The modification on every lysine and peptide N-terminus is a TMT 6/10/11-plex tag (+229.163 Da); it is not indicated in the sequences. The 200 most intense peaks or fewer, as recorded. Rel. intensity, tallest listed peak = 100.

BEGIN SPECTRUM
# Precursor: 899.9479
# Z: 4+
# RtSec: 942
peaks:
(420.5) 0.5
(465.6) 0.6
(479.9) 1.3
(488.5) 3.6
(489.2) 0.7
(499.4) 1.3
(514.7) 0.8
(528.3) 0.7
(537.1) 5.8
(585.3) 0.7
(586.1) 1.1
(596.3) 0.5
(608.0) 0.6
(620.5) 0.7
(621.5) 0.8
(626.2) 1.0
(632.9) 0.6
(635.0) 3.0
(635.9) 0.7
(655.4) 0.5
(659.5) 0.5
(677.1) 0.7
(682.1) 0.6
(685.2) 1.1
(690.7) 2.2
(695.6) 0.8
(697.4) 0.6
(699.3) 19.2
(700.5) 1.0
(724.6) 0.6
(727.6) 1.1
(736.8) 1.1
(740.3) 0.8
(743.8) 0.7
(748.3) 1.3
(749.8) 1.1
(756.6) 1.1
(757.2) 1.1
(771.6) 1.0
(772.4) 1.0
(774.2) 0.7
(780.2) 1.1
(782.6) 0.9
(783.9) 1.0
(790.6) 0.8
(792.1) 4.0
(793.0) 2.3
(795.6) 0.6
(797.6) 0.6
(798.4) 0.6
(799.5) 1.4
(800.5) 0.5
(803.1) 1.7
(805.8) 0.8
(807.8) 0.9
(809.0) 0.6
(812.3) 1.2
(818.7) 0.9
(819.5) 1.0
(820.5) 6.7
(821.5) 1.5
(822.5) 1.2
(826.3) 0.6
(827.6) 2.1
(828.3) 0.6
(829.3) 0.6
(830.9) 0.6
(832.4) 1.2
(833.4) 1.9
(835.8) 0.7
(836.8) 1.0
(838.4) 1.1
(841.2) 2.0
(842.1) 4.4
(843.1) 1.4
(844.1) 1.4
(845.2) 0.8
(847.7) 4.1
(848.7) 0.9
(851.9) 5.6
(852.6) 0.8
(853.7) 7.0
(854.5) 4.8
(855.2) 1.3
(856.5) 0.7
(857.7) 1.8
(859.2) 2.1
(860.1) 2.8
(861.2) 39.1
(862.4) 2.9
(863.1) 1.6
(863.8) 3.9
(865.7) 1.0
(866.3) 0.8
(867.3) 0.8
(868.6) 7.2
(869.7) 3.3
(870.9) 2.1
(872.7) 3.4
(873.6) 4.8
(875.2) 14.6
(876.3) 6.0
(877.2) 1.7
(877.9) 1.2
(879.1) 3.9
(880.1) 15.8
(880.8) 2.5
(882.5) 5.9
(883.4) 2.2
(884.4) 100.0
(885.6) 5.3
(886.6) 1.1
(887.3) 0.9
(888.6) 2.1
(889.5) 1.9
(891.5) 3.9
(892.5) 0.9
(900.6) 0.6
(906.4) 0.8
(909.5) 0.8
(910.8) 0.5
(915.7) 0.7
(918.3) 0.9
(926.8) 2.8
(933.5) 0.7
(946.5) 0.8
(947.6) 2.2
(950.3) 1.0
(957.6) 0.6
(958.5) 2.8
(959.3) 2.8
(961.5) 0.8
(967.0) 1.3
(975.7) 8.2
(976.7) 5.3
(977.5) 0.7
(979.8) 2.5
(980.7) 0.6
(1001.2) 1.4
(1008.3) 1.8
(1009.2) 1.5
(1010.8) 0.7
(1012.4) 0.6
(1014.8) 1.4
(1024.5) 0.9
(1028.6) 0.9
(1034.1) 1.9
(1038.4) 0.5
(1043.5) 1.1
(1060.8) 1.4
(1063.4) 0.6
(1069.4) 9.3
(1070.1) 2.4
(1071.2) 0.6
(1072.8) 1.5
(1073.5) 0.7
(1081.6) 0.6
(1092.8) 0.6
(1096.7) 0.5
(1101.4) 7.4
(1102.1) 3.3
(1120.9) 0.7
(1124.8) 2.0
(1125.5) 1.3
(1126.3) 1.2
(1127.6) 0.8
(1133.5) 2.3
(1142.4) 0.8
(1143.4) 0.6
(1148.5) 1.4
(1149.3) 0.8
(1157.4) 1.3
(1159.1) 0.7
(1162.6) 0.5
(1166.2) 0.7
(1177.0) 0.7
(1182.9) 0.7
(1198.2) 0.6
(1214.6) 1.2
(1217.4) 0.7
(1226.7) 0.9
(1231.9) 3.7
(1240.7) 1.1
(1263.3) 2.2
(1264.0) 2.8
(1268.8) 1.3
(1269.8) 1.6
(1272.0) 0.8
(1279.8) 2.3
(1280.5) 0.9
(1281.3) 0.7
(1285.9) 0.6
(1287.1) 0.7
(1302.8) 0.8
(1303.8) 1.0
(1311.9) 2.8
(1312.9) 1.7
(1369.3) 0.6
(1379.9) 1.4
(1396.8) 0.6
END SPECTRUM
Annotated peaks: 820.5 y16++ | 884.4 y17++ | 1263.3 y24++ | 875.2 y25+++ | 861.2 b5 | 975.7 b6 | 699.3 b10++ or y13++ | 862.4 b5 13C | 976.7 b6 13C
Assignment: RPQYSNPPVQGEVM[+15.9949]EGADNQGAGEQGRPVRQ (80%)

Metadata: Sample species: Homo sapiens. The peptides result from digestion with trypsin. The instrument in this experiment was Orbitrap Fusion Lumos; ions were fragmented by CID. MS2 resolution: low (0.5 m/z tolerance).